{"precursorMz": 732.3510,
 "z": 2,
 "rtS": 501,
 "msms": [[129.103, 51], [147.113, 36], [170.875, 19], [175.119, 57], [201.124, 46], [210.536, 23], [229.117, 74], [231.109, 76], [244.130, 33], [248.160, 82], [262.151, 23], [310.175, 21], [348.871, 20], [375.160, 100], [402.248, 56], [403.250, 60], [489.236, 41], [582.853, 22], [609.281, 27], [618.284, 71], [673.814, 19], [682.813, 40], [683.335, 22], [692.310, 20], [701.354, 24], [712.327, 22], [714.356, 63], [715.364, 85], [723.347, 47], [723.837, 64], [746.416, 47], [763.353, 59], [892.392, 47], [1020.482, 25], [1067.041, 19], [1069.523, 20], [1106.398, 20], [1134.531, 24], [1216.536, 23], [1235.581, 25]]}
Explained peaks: y1-H2O 129.103, y1 147.113, a2 201.124, b2 229.117, y2 248.160, y11-H2O++ 609.281, y11++ 618.284, y12-H2O++ 673.814, y12++ 682.813, b6-H2O 683.335, y6 692.310, b6 701.354, parent-H2O++ 723.347, parent-NH3++ 723.837, y7 763.353, y8 892.392, y9 1020.482, y10 1134.531, b11 1216.536, y11 1235.581
Candidate: VETNKEAGEEETK, very likely
PTMs: none | Molecular formula: C59H98N16O27 | Theoretical neutral mass: 1462.6787 Da | Mass error: +6.0 ppm | Intensity explained: 50% | Neutral mass: 1462.687 Da

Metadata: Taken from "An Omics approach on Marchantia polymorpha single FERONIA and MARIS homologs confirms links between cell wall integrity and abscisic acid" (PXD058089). The origin of the sample is Marchantia polymorpha. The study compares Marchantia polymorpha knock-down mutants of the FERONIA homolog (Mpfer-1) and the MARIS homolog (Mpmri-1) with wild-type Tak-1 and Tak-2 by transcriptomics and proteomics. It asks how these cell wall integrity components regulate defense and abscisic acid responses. Experimental condition: run type: fraction series; material: thallus with rhizoids; pooled conditions: Tak-1, Tak-2, Mpfer-1, Mpmri-1; extract: strong cation exchange fractionation; fraction: SCX fraction 5. Proteolysis was carried out with trypsin. Instrument and fragmentation method: Q Exactive Plus, HCD.